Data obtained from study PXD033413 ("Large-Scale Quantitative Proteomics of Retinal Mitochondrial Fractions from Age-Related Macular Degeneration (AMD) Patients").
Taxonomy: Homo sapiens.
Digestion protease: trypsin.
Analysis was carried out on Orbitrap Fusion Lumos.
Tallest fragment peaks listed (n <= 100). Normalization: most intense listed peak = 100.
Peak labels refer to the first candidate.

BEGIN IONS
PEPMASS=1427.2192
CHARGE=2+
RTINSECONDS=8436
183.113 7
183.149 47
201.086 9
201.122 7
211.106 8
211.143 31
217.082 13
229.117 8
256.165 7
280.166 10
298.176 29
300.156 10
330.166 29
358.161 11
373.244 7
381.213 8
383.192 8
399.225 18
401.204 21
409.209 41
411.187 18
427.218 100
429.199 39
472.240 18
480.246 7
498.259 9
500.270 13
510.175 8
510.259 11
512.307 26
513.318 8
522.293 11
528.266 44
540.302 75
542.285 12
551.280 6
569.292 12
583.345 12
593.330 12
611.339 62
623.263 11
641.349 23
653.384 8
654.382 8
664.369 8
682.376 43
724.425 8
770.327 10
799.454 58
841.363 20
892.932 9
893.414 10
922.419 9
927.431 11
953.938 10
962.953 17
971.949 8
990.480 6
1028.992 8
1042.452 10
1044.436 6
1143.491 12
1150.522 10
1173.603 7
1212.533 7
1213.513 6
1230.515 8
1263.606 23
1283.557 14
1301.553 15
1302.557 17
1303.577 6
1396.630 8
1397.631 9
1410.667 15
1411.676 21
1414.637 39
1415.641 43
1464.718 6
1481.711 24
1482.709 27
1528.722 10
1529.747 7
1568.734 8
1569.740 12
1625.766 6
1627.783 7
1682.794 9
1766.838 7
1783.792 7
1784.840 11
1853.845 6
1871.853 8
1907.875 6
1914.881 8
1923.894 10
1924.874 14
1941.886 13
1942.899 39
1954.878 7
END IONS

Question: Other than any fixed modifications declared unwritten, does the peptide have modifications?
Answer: Yes, the peptide has carbamidomethylation on C10.

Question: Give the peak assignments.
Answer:
373.244 → y4
799.454 → y8
229.117 → b2 +EV
358.161 → b3 +E
429.199 → b4 +A
528.266 → b5 +V
641.349 → b6 +I
990.480 → b9 +PDH
1150.522 → b10 +C(cam)
1263.606 → b11 +I
1410.667 → b12 +F
1481.711 → b13 +A
1568.734 → b14 +S
1682.794 → b15 +N
1941.886 → b18 +TSA
211.106 → b2-H2O
411.187 → b4-H2O
510.259 → b5-H2O
1853.845 → b17-NH3
927.431 → b17-NH3++
1923.894 → b18-H2O
1924.874 → b18-NH3
962.953 → b18-NH3++
201.122 → a2
330.166 → a3
401.204 → a4
500.270 → a5
256.165 → internal-IAA
280.166 → internal-PIS-H2O
298.176 → internal-PIS
300.156 → internal-VEA
399.225 → internal-VEAV
427.218 → internal-PISE
510.175 → internal-PDHC(cam)
540.302 → internal-PISEI
611.339 → internal-PISEIA
623.263 → internal-PDHC(cam)I
770.327 → internal-PDHC(cam)IF
1411.676 → b12 isotope
1482.709 → b13 isotope
1569.740 → b14 isotope

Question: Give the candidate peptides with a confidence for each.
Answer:
  EVEAVIPDHC(cam)IFASNTSALPISEIAAV: almost certain, 99%

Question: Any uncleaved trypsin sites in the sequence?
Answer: No.

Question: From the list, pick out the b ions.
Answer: b2, b3, b4, b5, b6, b9, b10, b11, b12, b13, b14, b15 and b18.

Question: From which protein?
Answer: Trifunctional enzyme subunit alpha, mitochondrial (HADHA, P40939), residues 461 to 487.